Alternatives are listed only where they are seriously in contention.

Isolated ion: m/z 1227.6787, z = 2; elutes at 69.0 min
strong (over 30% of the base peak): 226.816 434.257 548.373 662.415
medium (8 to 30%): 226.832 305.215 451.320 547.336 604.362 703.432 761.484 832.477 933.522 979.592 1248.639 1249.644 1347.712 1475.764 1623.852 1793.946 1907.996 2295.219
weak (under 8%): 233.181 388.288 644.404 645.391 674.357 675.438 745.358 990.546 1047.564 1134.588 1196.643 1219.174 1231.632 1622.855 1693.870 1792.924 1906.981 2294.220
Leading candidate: [TMTpro]-EIGVETGGSNVQFAVNPK[TMTpro] (99%)
Mods: a TMTpro tag on the N-terminus and a TMTpro tag on K18
Chemical formula: C96[13C]14H178N24[15N]4O34
Precursor error: +0.7 ppm
Observed mass: 2453.343 Da
Fragment ions:
* 305.215 = intact tag
* 434.257 = b1
* 451.320 = y1
* 547.336 = b2
* 548.373 = y2
* 604.362 = b3
* 644.404 = y3-H2O
* 645.391 = y3-NH3
* 662.415 = y3
* 675.438 = a4
* 703.432 = b4
* 761.484 = y4
* 832.477 = b5
* 933.522 = b6
* 979.592 = y6
* 990.546 = b7
* 1047.564 = b8
* 1134.588 = b9
* 1219.174 = precursor-NH3^2
* 1248.639 = b10
* 1249.644 = b10+i
* 1347.712 = b11
* 1475.764 = b12
* 1693.870 = b14
* 1792.924 = b15
* 1906.981 = b16
* 1907.996 = y16

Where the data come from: The enzyme used for digestion was trypsin. The instrument used was Orbitrap Fusion Lumos.